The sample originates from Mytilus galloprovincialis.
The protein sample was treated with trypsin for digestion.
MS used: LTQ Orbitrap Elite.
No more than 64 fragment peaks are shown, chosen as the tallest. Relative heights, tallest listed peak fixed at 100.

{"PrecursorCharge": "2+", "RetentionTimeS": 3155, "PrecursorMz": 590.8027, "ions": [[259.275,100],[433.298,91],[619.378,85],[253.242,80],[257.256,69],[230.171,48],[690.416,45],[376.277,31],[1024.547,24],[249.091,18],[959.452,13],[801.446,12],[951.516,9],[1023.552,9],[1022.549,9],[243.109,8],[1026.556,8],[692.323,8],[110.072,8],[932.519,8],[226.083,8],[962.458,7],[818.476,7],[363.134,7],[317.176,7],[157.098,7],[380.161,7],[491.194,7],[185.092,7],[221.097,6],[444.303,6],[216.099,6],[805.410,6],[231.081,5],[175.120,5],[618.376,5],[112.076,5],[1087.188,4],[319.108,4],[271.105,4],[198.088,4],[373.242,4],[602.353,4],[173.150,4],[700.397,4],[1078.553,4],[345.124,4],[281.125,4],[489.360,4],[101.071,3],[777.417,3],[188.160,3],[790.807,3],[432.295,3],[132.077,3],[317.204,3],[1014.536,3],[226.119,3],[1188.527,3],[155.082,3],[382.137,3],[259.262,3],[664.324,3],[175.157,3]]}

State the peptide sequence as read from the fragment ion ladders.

The precursor has m/z 590.8027 and charge 2+, which gives a neutral mass of 1179.591 Da.

y series, read from the C-terminus, beginning at water plus a proton (19.018):
y1 376.277: +357.259 = K(+229.16)
y2 433.298: +57.021 = G
y3 619.378: +186.080 = W
y4 690.416: +71.038 = A
y5 818.476: +128.060 = Q
y6 932.519: +114.043 = N
How far from the last y ion to MH+? 248.08 = a gap, perhaps M(+15.99) + T

We read the b series from the N-terminus, starting from a proton (1.007):
b2 249.091: +248.084 = a gap, perhaps M(+15.99) + T
b3 363.134: +114.043 = N
b4 491.194: +128.060 = Q

That gives [gap 248.084]NQAWGK(+229.16); these steps do not settle the rest.

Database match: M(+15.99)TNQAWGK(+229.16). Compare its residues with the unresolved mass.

- M(+15.99)T: calculated 248.083, observed 248.084
The whole peptide comes to 1179.591 Da, against 1179.591 measured.

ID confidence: confident, 99%
Explained peaks: 101.071 -> imm(Q), 185.092 -> b2-64, 221.097 -> a2, 230.171 -> whole tag, 231.081 -> b2-18, 249.091 -> b2, 345.124 -> b3-18, 363.134 -> b3, 376.277 -> y1, 433.298 -> y2, 491.194 -> b4, 602.353 -> y3-17, 619.378 -> y3, 690.416 -> y4, 801.446 -> y5-17, 818.476 -> y5, 932.519 -> y6